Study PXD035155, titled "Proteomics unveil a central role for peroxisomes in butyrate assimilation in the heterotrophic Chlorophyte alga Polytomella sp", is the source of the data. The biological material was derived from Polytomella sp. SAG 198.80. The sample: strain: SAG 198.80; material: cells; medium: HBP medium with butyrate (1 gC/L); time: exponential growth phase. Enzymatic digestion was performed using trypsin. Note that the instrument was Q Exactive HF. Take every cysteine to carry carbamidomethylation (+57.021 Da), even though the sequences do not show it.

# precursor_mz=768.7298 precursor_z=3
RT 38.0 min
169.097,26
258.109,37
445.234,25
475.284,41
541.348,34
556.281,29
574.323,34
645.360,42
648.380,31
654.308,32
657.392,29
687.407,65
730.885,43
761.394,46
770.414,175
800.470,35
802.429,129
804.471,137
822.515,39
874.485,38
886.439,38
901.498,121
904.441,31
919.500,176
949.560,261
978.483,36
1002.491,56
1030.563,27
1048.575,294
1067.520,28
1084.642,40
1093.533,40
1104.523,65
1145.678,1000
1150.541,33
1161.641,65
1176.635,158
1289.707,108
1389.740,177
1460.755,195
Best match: AGELSGTEVAGGNIFVDLN[Deamidated]SKPK
Estimated probability: 75%
Next best: something unlisted (25%)
Neutral mass: 2303.168 Da
Peak identities: {"258.109": "b3", "574.323": "y5", "687.407": "y6", "730.885": "y14++", "802.429": "y7", "901.498": "y8", "1030.563": "y9-H2O", "1048.575": "y9", "1161.641": "y10", "1389.740": "y13", "1460.755": "y14"}